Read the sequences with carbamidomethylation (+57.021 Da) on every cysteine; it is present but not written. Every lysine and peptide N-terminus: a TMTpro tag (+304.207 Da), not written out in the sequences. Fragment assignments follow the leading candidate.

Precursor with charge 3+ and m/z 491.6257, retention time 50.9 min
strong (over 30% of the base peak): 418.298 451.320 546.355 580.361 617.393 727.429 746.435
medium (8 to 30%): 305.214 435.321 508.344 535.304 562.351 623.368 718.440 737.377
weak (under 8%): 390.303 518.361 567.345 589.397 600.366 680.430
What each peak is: 451.320 (y1), 580.361 (y2), 727.429 (y3), 418.298 (b1), 546.355 (b2), 617.393 (b3), 746.435 (b4), 562.351 (y2-H2O), 600.366 (b3-NH3), 390.303 (a1), 518.361 (a2), 589.397 (a3), 718.440 (a4), 305.214 (tag ion)
Likeliest peptide: IQAEFEK
Reliability: near certain, 99%
Modifications: only the fixed ones | Formula: C55[13C]14H111N11[15N]4O19 | Monoisotopic mass: 1471.8532 Da | Bond coverage: 6 of 6 | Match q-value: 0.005 | From protein: Splicing factor 3A subunit 3 (SF3A3, Q12874) | Measured neutral mass: 1471.855 Da | Residues the ladder does not order: none

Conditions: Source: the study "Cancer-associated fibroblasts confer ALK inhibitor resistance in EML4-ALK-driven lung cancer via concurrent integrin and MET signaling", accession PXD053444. The material is from Homo sapiens. Proteolytic enzyme: trypsin. Instrument used: Q Exactive.